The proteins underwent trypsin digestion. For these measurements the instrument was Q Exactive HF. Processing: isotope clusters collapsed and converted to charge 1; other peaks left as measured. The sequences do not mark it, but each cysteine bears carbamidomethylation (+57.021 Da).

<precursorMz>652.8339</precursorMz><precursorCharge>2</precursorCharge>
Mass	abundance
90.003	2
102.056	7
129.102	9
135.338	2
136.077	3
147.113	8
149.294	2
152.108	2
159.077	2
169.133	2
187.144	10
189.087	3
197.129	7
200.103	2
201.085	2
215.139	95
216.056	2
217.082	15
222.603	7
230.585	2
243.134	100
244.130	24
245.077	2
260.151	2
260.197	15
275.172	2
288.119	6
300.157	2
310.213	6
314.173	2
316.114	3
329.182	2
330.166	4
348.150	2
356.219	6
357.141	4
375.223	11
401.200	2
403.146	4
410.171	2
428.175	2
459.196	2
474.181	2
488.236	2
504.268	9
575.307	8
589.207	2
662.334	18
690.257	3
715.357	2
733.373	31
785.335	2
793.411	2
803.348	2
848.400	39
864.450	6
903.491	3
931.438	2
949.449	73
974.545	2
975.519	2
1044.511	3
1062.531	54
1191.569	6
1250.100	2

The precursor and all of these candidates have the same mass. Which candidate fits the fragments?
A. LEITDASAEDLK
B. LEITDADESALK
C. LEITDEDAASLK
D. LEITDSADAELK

Candidate A: LEITDASAEDLK.

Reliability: 99%
Assigned peaks:
y1	147.11
y2	260.20
y3	375.22
y4	504.27
y5	575.31
y6	662.33
y7	733.37
y8	848.40
y9	949.45
y10	1062.53
y11	1191.57
b2	243.13
b3	356.22
y1-H2O	129.10
y7-H2O	715.36
y9-H2O	931.44
y10-H2O	1044.51
a2	215.14
internal AS	159.08
internal TD-CO	189.09
internal AE	201.09
internal TD	217.08
internal ED	245.08
internal TDA	288.12
internal AED	316.11
internal ITD	330.17
internal ITDA	401.20
internal SAED	403.15
immonium E	102.06